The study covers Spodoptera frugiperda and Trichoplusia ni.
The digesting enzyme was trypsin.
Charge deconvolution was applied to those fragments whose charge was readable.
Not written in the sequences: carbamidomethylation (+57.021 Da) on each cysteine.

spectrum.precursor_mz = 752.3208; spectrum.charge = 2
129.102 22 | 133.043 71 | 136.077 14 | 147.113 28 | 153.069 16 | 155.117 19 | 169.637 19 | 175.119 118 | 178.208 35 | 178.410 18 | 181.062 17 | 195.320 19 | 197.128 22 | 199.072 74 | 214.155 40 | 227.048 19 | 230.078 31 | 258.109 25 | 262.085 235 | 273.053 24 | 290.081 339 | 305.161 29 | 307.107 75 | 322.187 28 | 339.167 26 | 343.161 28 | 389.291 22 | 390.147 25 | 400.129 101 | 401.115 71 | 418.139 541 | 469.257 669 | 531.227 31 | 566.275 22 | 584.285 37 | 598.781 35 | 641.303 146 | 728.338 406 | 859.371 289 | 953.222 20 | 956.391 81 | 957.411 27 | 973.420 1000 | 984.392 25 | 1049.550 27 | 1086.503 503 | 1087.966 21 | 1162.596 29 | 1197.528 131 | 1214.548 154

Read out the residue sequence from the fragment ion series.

The 2+ precursor ion, m/z 752.3208, has neutral mass 1502.627 Da.

y series, C-terminal end first, starting from the mass of water plus a proton (19.018):
y1 175.119: +156.101 = R
y2 322.187: +147.068 = F
y3 469.257: +147.070 = F
y4 584.285: +115.028 = possibly D
y5 641.303: +57.018 = G
y6 728.338: +87.035 = S
y7 859.371: +131.033 = M
y8 973.420: +114.049 = N
y9 1086.503: +113.083 = L/I
From the final y ion to the whole peptide (MH+): 417.13 = a gap, left open

Series: b; read from: N-terminus; start: a proton (1.007):
b2 290.081: +289.074 = a gap that fits C(+57.02) + E (order open)
b3 418.139: +128.058 = Q
b4 531.227: +113.088 = L/I

These singly charged ions give only part of the sequence: (289.074 Da)QLNMSG(115.028 Da)FFR. Read L as L or I.

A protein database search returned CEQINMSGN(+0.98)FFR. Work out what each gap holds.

289.074 Da is C(+57.02)E, whose residues add up to 289.073.
115.028 Da is N(+0.98), whose residues add up to 115.027.
Its calculated mass is 1502.628 Da, and the precursor gives 1502.627.

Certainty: firm, 99%
Interpreted peaks: 133.043: a1, 175.119: y1, 258.109: int. EQ, 262.085: a2, 290.081: b2, 305.161: y2-NH3, 322.187: y2, 390.147: a3, 400.129: b3-H2O, 401.115: b3-NH3, 418.139: b3, 469.257: y3, 531.227: b4, 566.275: y4-H2O, 584.285: y4, 598.781: y10-H2O++, 641.303: y5, 728.338: y6, 859.371: y7, 956.391: y8-NH3, 973.420: y8, 1086.503: y9, 1197.528: y10-NH3